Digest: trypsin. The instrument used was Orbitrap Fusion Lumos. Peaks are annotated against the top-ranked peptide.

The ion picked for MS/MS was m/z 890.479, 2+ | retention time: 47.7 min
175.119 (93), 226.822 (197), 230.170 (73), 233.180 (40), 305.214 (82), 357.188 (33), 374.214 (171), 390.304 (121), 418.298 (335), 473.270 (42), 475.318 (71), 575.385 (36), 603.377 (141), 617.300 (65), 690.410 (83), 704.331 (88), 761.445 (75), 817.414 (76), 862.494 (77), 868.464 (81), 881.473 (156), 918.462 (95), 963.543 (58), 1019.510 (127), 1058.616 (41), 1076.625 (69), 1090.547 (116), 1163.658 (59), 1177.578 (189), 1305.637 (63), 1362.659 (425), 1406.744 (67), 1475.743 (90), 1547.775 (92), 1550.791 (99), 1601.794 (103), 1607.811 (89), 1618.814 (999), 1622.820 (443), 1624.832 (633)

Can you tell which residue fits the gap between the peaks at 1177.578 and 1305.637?
The difference is 128.059, which corresponds to glutamine (Q), residue mass 128.059.

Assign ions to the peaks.
175.12 y1 | 305.21 tag ion | 357.19 y3-NH3 | 374.21 y3 | 390.30 a1 | 418.30 b1 | 475.32 b2 | 575.39 a3 | 603.38 b3 | 617.30 y6 | 690.41 b4 | 704.33 y7 | 761.45 b5 | 817.41 y8 | 862.49 b6 | 881.47 precursor-H2O^2+ | 918.46 y9 | 963.54 b7 | 1019.51 y10 | 1058.62 b8-H2O | 1076.63 b8 | 1090.55 y11 | 1163.66 b9 | 1177.58 y12 | 1305.64 y13 | 1362.66 y14 | 1406.74 b12

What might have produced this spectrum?
* (tmtpro)-LGQSATTLSGGEAQR (99%)

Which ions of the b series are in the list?
b1, b2, b3, b4, b5, b6, b7, b8, b9 and b12.

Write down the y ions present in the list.
y1, y3, y6, y7, y8, y9, y10, y11, y12, y13 and y14.

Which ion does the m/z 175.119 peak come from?
The m/z 175.119 peak is y1, meaning the last residue (R), charge 1+.